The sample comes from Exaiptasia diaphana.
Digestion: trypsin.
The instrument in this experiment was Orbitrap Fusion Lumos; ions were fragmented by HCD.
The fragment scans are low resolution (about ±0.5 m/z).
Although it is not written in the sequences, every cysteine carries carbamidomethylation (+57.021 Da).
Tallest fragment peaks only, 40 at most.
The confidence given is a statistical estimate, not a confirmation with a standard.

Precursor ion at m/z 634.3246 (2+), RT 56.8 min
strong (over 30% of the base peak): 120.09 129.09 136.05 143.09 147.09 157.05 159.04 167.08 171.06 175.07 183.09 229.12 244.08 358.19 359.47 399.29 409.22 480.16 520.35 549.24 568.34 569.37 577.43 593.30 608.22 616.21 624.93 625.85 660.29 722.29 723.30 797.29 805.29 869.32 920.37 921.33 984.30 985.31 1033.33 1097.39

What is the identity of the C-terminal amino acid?
R, arginine.

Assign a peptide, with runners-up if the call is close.
VALDM[Oxidation]EIAAYR
Chance of being right: 0.99

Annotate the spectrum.
136.05 immonium Y, 143.09 a(2), 157.05 y(1)-H2O, 171.06 b(2), 175.07 y(1), 399.29 b(4), 409.22 y(3), 480.16 y(4), 549.24 y(9)++, 593.30 y(5), 722.29 y(6), 723.30 y(6) iso1, 869.32 y(7), 984.30 y(8), 985.31 y(8) iso1, 1097.39 y(9)